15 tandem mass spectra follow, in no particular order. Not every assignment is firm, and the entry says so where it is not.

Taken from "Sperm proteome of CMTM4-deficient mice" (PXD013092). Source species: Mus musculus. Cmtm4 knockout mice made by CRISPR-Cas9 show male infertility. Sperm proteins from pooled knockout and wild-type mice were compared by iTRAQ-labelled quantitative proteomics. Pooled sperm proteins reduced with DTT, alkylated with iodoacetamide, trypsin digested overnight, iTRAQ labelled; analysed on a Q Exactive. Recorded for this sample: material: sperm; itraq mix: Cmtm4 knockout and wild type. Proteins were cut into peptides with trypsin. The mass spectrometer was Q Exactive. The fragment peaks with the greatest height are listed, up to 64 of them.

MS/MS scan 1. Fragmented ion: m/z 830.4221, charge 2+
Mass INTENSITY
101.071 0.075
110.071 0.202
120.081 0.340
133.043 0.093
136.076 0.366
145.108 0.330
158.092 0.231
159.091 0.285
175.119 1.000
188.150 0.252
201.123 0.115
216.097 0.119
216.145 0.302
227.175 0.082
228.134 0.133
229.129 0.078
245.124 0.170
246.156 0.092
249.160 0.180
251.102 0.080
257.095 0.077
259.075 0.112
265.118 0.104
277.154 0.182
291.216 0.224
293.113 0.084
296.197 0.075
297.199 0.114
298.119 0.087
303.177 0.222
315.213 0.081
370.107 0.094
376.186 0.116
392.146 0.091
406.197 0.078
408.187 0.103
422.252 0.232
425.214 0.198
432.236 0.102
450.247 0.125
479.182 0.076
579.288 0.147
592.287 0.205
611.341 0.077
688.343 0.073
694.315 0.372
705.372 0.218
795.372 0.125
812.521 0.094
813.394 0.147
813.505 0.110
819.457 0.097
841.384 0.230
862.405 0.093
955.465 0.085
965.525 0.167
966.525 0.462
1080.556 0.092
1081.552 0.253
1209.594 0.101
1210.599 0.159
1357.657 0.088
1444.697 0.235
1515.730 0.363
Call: (itraq4)-ASFEDFIISQMAR selected as M+1
Match confidence: 0.99
PTMs: an iTRAQ 4-plex tag on the N-terminus
Source protein: Mitochondrial ribonuclease P catalytic subunit (Prorp, Q8JZY4)
Organism: Mus musculus
Assignments: y1 (175.12); y2 (246.16); y5 (592.29); y6 (705.37); y8 (965.53); y9 (1080.56); y10 (1209.59); b1 (216.15); b2 (303.18); b3 (450.25); b4 (579.29); b5 (694.32); b6 (841.38); y1-NH3 (158.09); y2-NH3 (229.13); y6-NH3 (688.34); b3-H2O (432.24); a1 (188.15); a3 (422.25); a6 (813.39); int(IS) (201.12); int(SQ) (216.10); int(II) (227.18); int(DFI) (376.19); int(FED) (392.15); Q immonium (101.07); F immonium (120.08); tag ion (145.11); y8 iso1 (966.53); y9 iso1 (1081.55); y10 iso1 (1210.60)

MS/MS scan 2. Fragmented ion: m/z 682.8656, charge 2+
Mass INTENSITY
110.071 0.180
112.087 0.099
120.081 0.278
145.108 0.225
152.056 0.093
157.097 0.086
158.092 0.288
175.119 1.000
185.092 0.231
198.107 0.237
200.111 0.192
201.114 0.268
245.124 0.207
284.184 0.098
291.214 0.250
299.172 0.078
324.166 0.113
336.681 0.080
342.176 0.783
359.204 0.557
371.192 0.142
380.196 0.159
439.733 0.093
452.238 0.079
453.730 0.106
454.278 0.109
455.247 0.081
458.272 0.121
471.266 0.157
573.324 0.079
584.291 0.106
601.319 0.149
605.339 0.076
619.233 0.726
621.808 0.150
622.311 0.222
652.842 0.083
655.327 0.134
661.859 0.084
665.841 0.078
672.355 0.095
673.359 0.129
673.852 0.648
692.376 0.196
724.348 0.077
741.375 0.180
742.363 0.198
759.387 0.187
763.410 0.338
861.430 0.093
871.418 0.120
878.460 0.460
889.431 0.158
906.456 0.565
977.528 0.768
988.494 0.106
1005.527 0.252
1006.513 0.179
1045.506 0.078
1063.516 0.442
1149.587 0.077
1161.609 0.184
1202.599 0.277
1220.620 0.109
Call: (itraq4)-RGNEASFVPSR selected as M+1
Match confidence: 0.99
PTMs: an iTRAQ 4-plex tag on the N-terminus
Source protein: Myosin-11 (Myh11, O08638)
Organism: Mus musculus
Assignments: y1 (175.12); y3 (359.20); y4 (458.27); y5 (605.34); y6 (692.38); y7 (763.41); y10 (1063.52); b4 (601.32); b5 (672.36); b5++ (336.68); b6 (759.39); b6++ (380.20); b7 (906.46); b7++ (453.73); b8 (1005.53); y1-NH3 (158.09); y2-NH3 (245.12); y3-NH3 (342.18); y10-H2O (1045.51); b3-NH3 (455.25); b4-NH3 (584.29); b5-NH3 (655.33); b6-H2O (741.38); b6-NH3 (742.36); b6-H2O++ (371.19); b7-NH3 (889.43); b8-NH3 (988.49); a4 (573.32); a7 (878.46); a8 (977.53); prec-H2O++ (673.36); prec-NH3++ (673.85); int(PS-CO) (157.10); int(PS) (185.09); R-NH3 immonium (112.09); F immonium (120.08); tag ion (145.11)

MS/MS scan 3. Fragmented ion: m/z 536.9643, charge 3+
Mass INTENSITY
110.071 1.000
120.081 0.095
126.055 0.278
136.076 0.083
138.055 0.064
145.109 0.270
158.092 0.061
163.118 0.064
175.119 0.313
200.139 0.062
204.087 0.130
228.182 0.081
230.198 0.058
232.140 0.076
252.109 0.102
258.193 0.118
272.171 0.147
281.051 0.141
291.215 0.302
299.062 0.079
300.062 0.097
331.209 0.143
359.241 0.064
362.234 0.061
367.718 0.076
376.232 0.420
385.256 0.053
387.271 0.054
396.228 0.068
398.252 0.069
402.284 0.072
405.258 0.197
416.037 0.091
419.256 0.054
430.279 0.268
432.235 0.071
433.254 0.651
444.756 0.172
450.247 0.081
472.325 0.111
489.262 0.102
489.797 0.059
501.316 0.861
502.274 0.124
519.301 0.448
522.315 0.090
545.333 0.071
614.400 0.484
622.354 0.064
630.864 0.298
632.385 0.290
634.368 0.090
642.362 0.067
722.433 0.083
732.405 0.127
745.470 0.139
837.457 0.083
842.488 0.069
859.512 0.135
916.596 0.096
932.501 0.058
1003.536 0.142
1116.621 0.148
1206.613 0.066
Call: (itraq4)-AFSIAHDSLHIPR selected as M+1
Match confidence: 0.95
PTMs: an iTRAQ 4-plex tag on the N-terminus
Source protein: Calmin (Clmn, Q8C5W0)
Organism: Mus musculus
Assignments: y1 (175.12); y2 (272.17); y3 (385.26); y4 (522.32); y6 (722.43); y7 (837.46); b3 (450.25); b5 (634.37); y1-NH3 (158.09); b3-H2O (432.24); H immonium (110.07); F immonium (120.08); tag ion (145.11)

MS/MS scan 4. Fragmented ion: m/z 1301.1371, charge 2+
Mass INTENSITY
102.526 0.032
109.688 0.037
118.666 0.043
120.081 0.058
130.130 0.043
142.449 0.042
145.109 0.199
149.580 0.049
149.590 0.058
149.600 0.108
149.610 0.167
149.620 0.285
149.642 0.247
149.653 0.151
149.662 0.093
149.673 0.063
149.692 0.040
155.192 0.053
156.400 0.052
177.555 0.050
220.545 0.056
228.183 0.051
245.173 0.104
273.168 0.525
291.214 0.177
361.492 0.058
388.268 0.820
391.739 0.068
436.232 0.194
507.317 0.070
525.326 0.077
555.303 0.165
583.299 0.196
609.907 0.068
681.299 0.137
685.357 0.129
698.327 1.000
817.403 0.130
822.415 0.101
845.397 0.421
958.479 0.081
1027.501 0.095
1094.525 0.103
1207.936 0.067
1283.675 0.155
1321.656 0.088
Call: (itraq4)-QYFDFLSAYGAVSQGHC(cam)HPK(itraq4) selected as M+1
Match confidence: 0.99
PTMs: an iTRAQ 4-plex tag on the N-terminus, carbamidomethylation on C17 and an iTRAQ 4-plex tag on K20
Source protein: Ornithine aminotransferase, mitochondrial (Oat, P29758)
Organism: Mus musculus
Assignments: y1 (291.21); y2 (388.27); y3 (525.33); y4 (685.36); y5 (822.42); y8 (1094.53); y11 (1321.66); b1 (273.17); b2 (436.23); b3 (583.30); b4 (698.33); b5 (845.40); b6 (958.48); y3-H2O (507.32); b4-NH3 (681.30); b7-H2O (1027.50); a1 (245.17); a3 (555.30); a5 (817.40); F immonium (120.08); tag ion (145.11)

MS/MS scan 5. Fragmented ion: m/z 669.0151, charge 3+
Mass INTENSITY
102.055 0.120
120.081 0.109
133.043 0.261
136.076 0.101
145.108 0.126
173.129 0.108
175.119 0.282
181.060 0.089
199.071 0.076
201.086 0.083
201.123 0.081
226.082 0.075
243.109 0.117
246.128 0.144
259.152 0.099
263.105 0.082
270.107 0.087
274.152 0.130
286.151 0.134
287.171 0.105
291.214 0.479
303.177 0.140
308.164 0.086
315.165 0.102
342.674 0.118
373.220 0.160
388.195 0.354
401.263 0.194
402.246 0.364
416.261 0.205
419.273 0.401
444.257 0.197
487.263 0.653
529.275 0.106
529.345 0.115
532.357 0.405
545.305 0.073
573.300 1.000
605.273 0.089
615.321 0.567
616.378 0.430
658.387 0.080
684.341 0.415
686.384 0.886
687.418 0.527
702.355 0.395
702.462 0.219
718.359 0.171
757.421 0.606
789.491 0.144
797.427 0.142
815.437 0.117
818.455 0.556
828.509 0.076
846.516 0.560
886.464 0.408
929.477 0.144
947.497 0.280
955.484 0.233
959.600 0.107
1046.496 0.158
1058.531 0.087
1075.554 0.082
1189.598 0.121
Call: (itraq4)-NEVQSLNQEMASLLQR selected as M+1
Match confidence: 0.99
PTMs: an iTRAQ 4-plex tag on the N-terminus
Source protein: Golgin subfamily A member 5 (Golga5, Q9QYE6)
Organism: Mus musculus
Assignments: y1 (175.12); y2 (303.18); y3 (416.26); y4 (529.35); y5 (616.38); y6 (687.42); y7 (818.46); y8 (947.50); y9 (1075.55); y10 (1189.60); b1 (259.15); b2 (388.20); b3 (487.26); b4 (615.32); b5 (702.36); b6 (815.44); b7 (929.48); y2-NH3 (286.15); y9-NH3 (1058.53); y9-H2O++ (529.28); b5-H2O (684.34); b6-H2O (797.43); int(VQS) (315.17); E immonium (102.06); tag ion (145.11)

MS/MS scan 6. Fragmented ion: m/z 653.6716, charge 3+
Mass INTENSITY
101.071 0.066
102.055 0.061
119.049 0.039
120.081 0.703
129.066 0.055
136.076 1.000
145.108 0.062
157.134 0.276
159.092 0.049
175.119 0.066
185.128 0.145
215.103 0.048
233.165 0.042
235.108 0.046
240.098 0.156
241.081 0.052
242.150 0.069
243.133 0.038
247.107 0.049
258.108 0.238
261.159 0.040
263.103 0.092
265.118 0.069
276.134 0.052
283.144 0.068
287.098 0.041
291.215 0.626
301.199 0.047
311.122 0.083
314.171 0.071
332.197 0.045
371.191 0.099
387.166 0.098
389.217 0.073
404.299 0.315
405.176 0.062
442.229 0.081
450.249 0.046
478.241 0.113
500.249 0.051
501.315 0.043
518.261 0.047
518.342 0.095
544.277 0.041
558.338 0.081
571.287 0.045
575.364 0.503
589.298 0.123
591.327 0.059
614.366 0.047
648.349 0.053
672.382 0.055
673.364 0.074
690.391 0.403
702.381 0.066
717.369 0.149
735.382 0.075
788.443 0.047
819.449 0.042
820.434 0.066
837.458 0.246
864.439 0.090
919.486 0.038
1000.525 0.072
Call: ALEQFLQEYFDGNLK(itraq4)
Match confidence: 0.99
PTMs: an iTRAQ 4-plex tag on K15
Precursor error: +1.1 ppm
Source protein: Protein disulfide-isomerase A3 (Pdia3, P27773)
Organism: Mus musculus
Assignments: y1 (291.22); y2 (404.30); y3 (518.34); y4 (575.36); y5 (690.39); y6 (837.46); y7 (1000.53); b2 (185.13); b3 (314.17); b4 (442.23); b5 (589.30); b6 (702.38); y3-NH3 (501.32); y4-NH3 (558.34); y5-H2O (672.38); y5-NH3 (673.36); y6-H2O (819.45); y6-NH3 (820.43); b5-H2O (571.29); a2 (157.13); int(FL-CO) (233.17); int(FD-CO) (235.11); int(EQ-H2O) (240.10); int(LQ) (242.15); int(LE) (243.13); int(EQ) (258.11); int(FL) (261.16); int(FD) (263.10); int(QF) (276.13); int(DGN) (287.10); int(LEQ) (371.19); int(EQF-H2O) (387.17); int(QFL) (389.22); int(EQF) (405.18); int(LEQF) (518.26); Q immonium (101.07); E immonium (102.06); F immonium (120.08); Y immonium (136.08); tag ion (145.11)

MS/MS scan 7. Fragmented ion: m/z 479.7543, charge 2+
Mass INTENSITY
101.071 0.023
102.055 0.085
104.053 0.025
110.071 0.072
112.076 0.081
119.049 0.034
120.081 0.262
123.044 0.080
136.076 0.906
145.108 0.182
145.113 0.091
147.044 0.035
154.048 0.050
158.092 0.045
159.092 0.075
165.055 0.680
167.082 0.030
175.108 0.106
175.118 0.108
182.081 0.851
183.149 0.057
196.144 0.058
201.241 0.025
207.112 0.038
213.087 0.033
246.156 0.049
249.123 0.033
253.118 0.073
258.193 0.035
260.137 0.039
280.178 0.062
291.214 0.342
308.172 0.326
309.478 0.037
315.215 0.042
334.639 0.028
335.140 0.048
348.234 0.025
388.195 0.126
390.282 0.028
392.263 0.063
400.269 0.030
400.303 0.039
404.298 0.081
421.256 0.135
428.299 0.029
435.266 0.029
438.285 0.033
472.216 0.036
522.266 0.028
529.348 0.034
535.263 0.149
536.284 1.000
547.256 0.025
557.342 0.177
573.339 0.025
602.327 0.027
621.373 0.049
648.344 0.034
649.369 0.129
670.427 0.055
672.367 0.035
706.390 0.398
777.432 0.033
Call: (itraq4)-YLDLGAY
Match confidence: 0.98
PTMs: an iTRAQ 4-plex tag on the N-terminus
Precursor error: +1.2 ppm
Source protein: NADH dehydrogenase [ubiquinone] 1 beta subcomplex subunit 10 (Ndufb10, Q9DCS9)
Organism: Mus musculus
Termini: one end was not made by the enzyme
Assignments: y1 (182.08); y2 (253.12); b1 (308.17); b2 (421.26); b3 (536.28); b4 (649.37); b5 (706.39); b6 (777.43); a1 (280.18); a4 (621.37); Y immonium (136.08); tag ion (145.11)

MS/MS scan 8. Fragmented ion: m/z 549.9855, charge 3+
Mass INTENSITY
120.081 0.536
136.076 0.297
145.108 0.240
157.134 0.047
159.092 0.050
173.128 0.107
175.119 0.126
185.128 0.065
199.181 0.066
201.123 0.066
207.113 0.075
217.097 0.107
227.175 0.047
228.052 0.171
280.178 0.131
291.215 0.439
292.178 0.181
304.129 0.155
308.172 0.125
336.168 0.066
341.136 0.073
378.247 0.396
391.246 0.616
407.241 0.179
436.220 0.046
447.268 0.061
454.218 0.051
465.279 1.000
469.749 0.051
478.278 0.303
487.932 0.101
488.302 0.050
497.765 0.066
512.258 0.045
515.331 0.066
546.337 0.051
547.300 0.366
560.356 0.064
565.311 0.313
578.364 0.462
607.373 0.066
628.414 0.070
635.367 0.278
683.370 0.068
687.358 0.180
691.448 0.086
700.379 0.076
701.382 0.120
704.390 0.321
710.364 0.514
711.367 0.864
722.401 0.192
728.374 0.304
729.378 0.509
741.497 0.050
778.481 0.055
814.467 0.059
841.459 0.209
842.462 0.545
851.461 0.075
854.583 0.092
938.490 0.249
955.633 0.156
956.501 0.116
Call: (itraq4)-FVPFSFSLLSSK(itraq4) selected as M+1
Match confidence: 0.99
PTMs: an iTRAQ 4-plex tag on the N-terminus and an iTRAQ 4-plex tag on K12
Source protein: V-type proton ATPase 116 kDa subunit a 2 (Atp6v0a2, P15920)
Organism: Mus musculus
Assignments: y1 (291.22); y2 (378.25); y3 (465.28); y4 (578.36); y5 (691.45); y6 (778.48); b1 (292.18); b2 (391.25); b3 (488.30); b4 (635.37); b5 (722.40); b7 (956.50); y3-H2O (447.27); y4-H2O (560.36); b5-H2O (704.39); b6-H2O (851.46); b7-H2O (938.49); a4 (607.37); int(SL-CO) (173.13); int(LL-CO) (199.18); int(SL) (201.12); int(LL) (227.18); F immonium (120.08); tag ion (145.11)

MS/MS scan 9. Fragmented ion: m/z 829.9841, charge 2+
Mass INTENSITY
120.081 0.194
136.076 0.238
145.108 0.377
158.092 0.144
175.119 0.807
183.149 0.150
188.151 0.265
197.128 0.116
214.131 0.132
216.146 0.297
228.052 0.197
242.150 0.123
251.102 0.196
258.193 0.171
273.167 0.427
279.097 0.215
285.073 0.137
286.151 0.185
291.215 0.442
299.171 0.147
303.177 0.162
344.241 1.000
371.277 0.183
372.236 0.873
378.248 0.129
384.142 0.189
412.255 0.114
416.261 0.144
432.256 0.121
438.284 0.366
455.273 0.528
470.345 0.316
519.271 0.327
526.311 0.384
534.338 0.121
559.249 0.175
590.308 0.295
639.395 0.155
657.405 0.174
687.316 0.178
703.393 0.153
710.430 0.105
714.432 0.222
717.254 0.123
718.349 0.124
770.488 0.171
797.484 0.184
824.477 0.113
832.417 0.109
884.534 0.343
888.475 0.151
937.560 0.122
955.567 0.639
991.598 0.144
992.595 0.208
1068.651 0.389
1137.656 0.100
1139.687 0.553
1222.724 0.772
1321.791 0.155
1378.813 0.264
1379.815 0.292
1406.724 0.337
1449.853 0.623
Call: (itraq4)-AGVM(ox)ALANLLQIQR selected as M+1
Match confidence: 0.99
PTMs: an iTRAQ 4-plex tag on the N-terminus and oxidation on M4
Source protein: RNA transcription, translation and transport factor protein (RTRAF, Q9CQE8)
Organism: Mus musculus
Assignments: y1 (175.12); y2 (303.18); y3 (416.26); y5 (657.41); y6 (770.49); y7 (884.53); y8 (955.57); y9 (1068.65); y10 (1139.69); b1 (216.15); b2 (273.17); b3 (372.24); b4 (519.27); b5 (590.31); b6 (703.39); b8 (888.48); y1-NH3 (158.09); y2-NH3 (286.15); y9-NH3++ (526.31); y11-CH4SO (1222.72); y12-CH4SO (1321.79); y13-CH4SO (1378.81); b4-CH4SO (455.27); b6-CH4SO (639.40); b7-CH4SO (710.43); b8-CH4SO (824.48); b9-CH4SO (937.56); a1 (188.15); a3 (344.24); prec-CH4SO++ (797.48); int(LQ) (242.15); int(LAN) (299.17); int(LANL) (412.26); tag ion (145.11); y13-CH4SO iso1 (1379.82)

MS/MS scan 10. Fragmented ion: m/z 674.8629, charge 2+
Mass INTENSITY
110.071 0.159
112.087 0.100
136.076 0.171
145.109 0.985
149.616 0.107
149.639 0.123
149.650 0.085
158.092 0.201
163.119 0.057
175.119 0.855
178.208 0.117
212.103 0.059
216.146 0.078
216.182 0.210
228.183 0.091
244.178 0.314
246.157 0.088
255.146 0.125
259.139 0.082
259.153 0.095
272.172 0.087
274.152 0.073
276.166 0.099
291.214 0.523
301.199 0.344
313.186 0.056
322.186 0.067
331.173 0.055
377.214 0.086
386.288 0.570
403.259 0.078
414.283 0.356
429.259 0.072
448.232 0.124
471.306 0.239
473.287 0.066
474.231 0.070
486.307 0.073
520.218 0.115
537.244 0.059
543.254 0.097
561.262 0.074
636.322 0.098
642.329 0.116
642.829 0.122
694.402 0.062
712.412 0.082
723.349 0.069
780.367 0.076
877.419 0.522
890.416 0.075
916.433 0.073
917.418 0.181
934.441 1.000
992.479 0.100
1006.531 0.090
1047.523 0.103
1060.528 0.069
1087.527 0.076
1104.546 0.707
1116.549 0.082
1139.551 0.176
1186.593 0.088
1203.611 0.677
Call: (itraq4)-VGIGPGSVC(cam)TTR selected as M+1
Match confidence: 0.99
PTMs: an iTRAQ 4-plex tag on the N-terminus and carbamidomethylation on C9
Source protein: GMP reductase 2 (Gmpr2, Q99L27)
Organism: Mus musculus
Assignments: y1 (175.12); y2 (276.17); y3 (377.21); y4 (537.24); y6 (723.35); y7 (780.37); y8 (877.42); y9 (934.44); y10 (1047.52); y11 (1104.55); b1 (244.18); b2 (301.20); b3 (414.28); b4 (471.31); b7 (712.41); y1-NH3 (158.09); y2-NH3 (259.14); y4-NH3 (520.22); y9-H2O (916.43); y9-NH3 (917.42); y11-NH3 (1087.53); b7-H2O (694.40); a1 (216.18); a3 (386.29); int(GPG) (212.10); R-NH3 immonium (112.09); tag ion (145.11)

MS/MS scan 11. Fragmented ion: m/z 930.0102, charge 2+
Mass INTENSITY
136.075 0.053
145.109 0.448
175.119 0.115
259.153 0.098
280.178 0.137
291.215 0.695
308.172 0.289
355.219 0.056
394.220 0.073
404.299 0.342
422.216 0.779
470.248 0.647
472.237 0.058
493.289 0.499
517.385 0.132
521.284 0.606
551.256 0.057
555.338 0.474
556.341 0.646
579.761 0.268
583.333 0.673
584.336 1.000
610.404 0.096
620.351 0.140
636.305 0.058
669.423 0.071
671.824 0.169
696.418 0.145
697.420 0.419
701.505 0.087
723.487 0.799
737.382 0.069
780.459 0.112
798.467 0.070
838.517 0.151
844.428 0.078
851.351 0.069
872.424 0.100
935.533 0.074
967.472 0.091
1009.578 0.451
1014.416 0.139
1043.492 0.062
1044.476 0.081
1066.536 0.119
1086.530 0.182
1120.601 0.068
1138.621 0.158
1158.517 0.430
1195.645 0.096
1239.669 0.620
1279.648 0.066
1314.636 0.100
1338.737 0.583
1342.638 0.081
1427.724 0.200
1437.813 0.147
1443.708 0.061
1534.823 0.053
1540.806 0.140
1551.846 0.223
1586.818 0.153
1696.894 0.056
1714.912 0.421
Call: (itraq4)-YNVVTEGNDIALLK(itraq4) and a sodium ion in place of a proton (+21.982 Da), position not fixed by the fragments
Match confidence: 0.90
Source protein: Acrosin (Acr, P23578)
Organism: Mus musculus
Assignments: y1 (291.22); y2 (404.30); y3 (517.39); y5 (701.51); y6 (838.52); y8 (1009.58); y9 (1138.62); y10 (1239.67); y11 (1338.74); y12 (1437.81); y13 (1551.85); b1 (308.17); b2 (422.22); b3 (521.28); b4 (620.35); b9 (1158.52); b11 (1342.64); y7-NH3 (935.53); y9-H2O (1120.60); y13-NH3 (1534.82); a1 (280.18); a2 (394.22); a3 (493.29); a11 (1314.64); Y immonium (136.08); tag ion (145.11)

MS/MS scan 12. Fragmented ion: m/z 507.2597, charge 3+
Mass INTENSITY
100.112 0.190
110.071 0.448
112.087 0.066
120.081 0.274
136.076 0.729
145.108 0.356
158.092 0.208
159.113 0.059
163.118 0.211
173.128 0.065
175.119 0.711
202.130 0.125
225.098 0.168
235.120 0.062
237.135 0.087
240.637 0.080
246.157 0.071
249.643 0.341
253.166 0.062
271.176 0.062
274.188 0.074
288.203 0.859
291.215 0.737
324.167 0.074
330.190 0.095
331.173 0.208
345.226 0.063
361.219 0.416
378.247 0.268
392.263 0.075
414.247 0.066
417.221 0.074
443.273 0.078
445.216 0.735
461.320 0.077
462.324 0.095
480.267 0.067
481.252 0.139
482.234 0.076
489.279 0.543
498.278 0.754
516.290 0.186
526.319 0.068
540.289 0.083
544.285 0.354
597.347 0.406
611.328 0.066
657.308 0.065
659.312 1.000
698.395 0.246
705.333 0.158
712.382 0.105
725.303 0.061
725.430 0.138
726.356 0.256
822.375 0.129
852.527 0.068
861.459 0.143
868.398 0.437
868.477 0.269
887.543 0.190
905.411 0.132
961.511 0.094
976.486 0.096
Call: (itraq4)-AN(deam)NVDYTVHSVR
Match confidence: 0.75
Other contenders: (itraq4)-ANN(deam)VDYTVHSVR (confidence 0.25)
Source protein: Tripeptidyl-peptidase 2 (Tpp2, Q64514)
Organism: Mus musculus
Assignments, assuming the first: y1 (175.12); y2 (274.19); y3 (361.22); y4 (498.28); y4++ (249.64); y5 (597.35); y6 (698.40); y7 (861.46); y8 (976.49); b2 (331.17); b3 (445.22); b4 (544.29); b5 (659.31); b6 (822.38); y1-NH3 (158.09); y4-H2O (480.27); y4-NH3 (481.25); y4-H2O++ (240.64); b7-H2O (905.41); a3 (417.22); a4 (516.29); int(HS) (225.10); int(VH) (237.14); int(VHS) (324.17); H immonium (110.07); R-NH3 immonium (112.09); Y immonium (136.08); tag ion (145.11)

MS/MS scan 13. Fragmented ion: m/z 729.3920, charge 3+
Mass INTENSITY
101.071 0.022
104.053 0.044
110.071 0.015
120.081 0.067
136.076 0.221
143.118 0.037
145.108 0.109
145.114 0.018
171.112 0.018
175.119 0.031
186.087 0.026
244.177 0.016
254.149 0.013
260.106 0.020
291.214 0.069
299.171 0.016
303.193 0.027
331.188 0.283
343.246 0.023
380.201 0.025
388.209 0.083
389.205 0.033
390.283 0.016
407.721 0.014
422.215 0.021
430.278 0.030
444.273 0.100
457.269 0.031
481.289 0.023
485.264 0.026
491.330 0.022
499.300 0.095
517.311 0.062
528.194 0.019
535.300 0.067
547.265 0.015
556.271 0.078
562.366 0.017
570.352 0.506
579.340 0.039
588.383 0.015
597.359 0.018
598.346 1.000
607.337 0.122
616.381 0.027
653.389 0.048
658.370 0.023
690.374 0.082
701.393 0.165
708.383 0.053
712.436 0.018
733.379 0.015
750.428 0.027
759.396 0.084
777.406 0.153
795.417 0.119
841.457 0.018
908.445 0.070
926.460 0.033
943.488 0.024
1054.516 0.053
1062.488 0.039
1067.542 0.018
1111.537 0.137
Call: (itraq4)-NYIPDEADFLLGMATVK(itraq4) selected as M+1
Match confidence: 0.75
Other contenders: anything else (confidence 0.25)
Assignments: y1 (291.21); y2 (390.28); y3 (491.33); y4 (562.37); y6 (750.43); y13++ (777.41); b2 (422.22); b3 (535.30); b8 (1062.49); M immonium (104.05); F immonium (120.08); Y immonium (136.08); tag ion (145.11)

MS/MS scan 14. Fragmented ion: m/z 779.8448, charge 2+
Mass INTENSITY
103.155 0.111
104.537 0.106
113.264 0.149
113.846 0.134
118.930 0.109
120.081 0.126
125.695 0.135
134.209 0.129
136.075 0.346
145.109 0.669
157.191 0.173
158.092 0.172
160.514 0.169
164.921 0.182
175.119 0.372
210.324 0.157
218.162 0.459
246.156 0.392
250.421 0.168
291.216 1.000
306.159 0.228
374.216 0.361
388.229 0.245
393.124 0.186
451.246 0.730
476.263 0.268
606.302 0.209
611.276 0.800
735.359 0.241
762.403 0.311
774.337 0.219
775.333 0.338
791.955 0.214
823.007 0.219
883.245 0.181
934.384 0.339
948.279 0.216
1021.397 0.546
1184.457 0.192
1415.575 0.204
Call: (itraq4)-TQYSC(cam)YC(cam)C(cam)K(itraq4) selected as M+1
Match confidence: 0.99
PTMs: an iTRAQ 4-plex tag on the N-terminus, carbamidomethylation on C5, carbamidomethylation on C7, carbamidomethylation on C8 and an iTRAQ 4-plex tag on K9
Source protein: Testin (Tes, P47226)
Organism: Mus musculus
Assignments: y1 (291.22); y2 (451.25); y3 (611.28); y4 (774.34); y5 (934.38); y6 (1021.40); y7 (1184.46); b1 (246.16); b2 (374.22); b4-H2O (606.30); a1 (218.16); Y immonium (136.08); tag ion (145.11)

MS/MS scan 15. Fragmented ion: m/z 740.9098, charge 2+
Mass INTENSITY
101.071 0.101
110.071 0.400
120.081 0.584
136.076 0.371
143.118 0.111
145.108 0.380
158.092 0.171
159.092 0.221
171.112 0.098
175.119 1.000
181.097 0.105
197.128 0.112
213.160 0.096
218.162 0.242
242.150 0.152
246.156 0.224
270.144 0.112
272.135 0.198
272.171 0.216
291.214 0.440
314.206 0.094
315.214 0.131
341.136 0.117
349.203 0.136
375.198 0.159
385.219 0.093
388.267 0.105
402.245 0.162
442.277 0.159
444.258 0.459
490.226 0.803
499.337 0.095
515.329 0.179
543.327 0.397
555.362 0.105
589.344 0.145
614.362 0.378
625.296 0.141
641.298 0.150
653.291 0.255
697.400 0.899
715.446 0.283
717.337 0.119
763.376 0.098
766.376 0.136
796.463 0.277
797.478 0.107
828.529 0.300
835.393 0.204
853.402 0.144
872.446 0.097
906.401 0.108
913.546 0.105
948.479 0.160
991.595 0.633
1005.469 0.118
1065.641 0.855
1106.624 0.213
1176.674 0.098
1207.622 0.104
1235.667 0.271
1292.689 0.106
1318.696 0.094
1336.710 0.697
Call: (itraq4)-TEDYLSLILNR
Match confidence: 0.99
PTMs: an iTRAQ 4-plex tag on the N-terminus
Precursor error: -0.3 ppm
Source protein: Albumin (ALB, P02769)
Organism: Bos taurus
Termini: one end was not made by the enzyme
Assignments: y1 (175.12); y3 (402.25); y4 (515.33); y6 (715.45); y7 (828.53); y8 (991.60); y9 (1106.62); y10 (1235.67); b1 (246.16); b2 (375.20); b3 (490.23); b4 (653.29); b5 (766.38); b6 (853.40); y1-NH3 (158.09); y2-NH3 (272.14); y3-NH3 (385.22); b6-H2O (835.39); b7-H2O (948.48); a1 (218.16); a4 (625.30); int(LSL) (314.21); Y immonium (136.08); tag ion (145.11)